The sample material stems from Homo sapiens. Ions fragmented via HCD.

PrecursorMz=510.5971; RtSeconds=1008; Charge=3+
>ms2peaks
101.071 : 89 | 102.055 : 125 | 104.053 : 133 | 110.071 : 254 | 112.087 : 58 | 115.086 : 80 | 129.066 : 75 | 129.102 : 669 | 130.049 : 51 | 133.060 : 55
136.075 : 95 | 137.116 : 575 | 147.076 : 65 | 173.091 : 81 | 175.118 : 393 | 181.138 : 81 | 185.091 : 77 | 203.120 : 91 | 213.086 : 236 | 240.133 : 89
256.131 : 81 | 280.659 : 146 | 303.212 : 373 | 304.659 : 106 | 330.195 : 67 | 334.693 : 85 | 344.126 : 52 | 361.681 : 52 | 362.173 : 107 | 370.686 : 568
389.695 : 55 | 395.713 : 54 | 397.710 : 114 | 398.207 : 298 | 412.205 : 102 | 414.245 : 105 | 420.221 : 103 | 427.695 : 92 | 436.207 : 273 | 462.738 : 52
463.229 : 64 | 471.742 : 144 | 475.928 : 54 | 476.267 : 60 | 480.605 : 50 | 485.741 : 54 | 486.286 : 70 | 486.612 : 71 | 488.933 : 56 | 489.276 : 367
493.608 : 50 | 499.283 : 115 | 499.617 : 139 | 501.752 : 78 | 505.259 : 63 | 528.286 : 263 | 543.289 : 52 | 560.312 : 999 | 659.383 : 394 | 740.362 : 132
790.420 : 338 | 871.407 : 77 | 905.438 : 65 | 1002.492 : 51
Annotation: 175.12 (y(1)), 303.21 (y(2)), 489.28 (y(4)), 560.31 (y(5)), 280.66 (y(5)(2+)), 659.38 (y(6)), 330.20 (y(6)(2+)), 790.42 (y(7)), 395.71 (y(7)(2+)), 905.44 (y(8)), 1002.49 (y(9)), 501.75 (y(9)(2+)), 414.25 (b(3)), 528.29 (b(4)), 740.36 (b(6)), 370.69 (b(6)(2+)), 871.41 (b(7)), 436.21 (b(7)(2+)), 485.74 (b(8)(2+)), 543.29 (y(5)-17), 256.13 (b(4)-17(2+)), 304.66 (b(5)-17(2+)), 361.68 (b(6)-18(2+)), 362.17 (b(6)-17(2+)), 427.70 (b(7)-17(2+)), 101.07 (internal-AG-28), 129.07 (internal-AG), 185.09 (internal-PD-28), 213.09 (internal-PD), 344.13 (internal-PDM), 102.06 (immonium E), 104.05 (immonium M), 112.09 (immonium R-17)
Plausible peptides:
1. REKNPDMVAGEKR (confidence 99%)
Modified residues: none
Molecular formula: C62H108N22O21S
Monoisotopic mass: 1528.7780 Da
Precursor mass error: -5.6 ppm
Measured neutral mass: 1528.769 Da
Order not shown by the fragments: R1-K3, G10-E11